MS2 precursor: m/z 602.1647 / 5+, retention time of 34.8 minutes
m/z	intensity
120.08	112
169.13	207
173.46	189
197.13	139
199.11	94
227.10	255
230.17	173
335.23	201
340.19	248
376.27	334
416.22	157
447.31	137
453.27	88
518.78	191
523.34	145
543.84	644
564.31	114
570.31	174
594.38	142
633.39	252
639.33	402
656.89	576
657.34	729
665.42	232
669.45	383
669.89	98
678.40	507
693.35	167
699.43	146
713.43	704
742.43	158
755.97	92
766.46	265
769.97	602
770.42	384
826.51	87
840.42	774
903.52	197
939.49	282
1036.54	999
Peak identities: y1 (376.27) | y2 (523.34) | y3 (594.38) | y4 (665.42) | y5 (766.46) | y6 (903.52) | y10 2+ (678.40) | b5 2+ (543.84) | b7 2+ (656.89) | b8 2+ (713.43) | b9 2+ (769.97) | b10 2+ (826.51) | internal PEL (340.19) | internal PELI (453.27) | F immonium (120.08) | whole tag (230.17)
Peptide call: [+229.1629]-EIWAK[+229.1629]PELILPELLHTAAFK[+229.1629] (prob. 99%)
Molecular formula: C136[13C]12H235N28[15N]3O34; Calculated monoisotopic mass: 3005.7926 Da; Error: -1.8 ppm; Bond coverage: 11 of 19; Protein match: Mitochondrial-processing peptidase subunit alpha (CTHT_0026780, G0S6M9); Taxon: Chaetomium thermophilum; Measured neutral mass: 3005.787 Da; Order taken from the database: E1-K5, P6-E7, P11-L14
Further peaks fit a co-eluting peptide: [+229.1629]-GGPESLPVFEELFR/3 at m/z 602.66, with y4 (564.31) | b4 (570.31) | b5 (657.34) | y5 (693.35) | b6 (770.42) | y6 (840.42) | y7 (939.49) | y8 (1036.54)

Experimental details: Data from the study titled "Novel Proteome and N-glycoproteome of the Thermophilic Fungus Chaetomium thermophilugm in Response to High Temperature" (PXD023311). The origin of the sample is Thermochaetoides thermophila. Conditions of this sample: strain: CGMCC 3.17990; material: mycelium; medium: CCM medium; time: 3 days growth; temperature: 30, 50 and 55 °C mixed in one TMT set; fraction: 3. Digestion was done with trypsin. Acquisition: HCD on Q Exactive Plus.